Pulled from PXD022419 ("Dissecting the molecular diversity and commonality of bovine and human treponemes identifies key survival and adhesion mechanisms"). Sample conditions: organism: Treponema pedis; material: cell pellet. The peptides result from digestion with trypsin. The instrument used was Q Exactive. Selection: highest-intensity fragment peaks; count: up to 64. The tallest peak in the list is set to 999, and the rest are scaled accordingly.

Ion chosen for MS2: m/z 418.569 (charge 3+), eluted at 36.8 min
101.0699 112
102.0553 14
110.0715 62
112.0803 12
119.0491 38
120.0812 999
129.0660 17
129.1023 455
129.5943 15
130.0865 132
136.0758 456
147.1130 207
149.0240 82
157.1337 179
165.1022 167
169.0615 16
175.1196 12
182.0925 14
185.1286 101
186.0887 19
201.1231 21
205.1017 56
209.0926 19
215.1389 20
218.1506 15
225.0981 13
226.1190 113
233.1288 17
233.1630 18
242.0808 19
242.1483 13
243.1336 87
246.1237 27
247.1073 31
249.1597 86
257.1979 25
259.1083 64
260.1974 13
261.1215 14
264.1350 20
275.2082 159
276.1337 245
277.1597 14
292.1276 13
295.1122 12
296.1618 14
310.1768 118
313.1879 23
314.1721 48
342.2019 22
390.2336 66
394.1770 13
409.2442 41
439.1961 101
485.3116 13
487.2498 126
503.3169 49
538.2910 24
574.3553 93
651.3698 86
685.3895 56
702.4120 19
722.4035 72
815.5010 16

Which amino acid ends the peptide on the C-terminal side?
Lysine (K).

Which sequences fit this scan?
FQYLQAIDKK, probability 99%

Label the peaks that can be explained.
  120.0812 immonium F
  136.0758 immonium Y
  129.1023 y1-H2O
  276.1337 b2
  147.1130 y1
  157.1337 internal AI-CO
  275.2082 y2
  130.0865 y1-NH3
  101.0699 immonium Q
  185.1286 internal AI
  439.1961 b3
  574.3553 y5
  390.2336 y3
  259.1083 b2-NH3
  685.3895 y6-NH3
  503.3169 y4
  257.1979 y2-H2O
  313.1879 internal LQA
  264.1350 internal QY-CO
  702.4120 y6
  815.5010 y7
  129.5943 y2-NH3++
  242.1483 internal LQ
  485.3116 y4-H2O
  292.1276 internal QY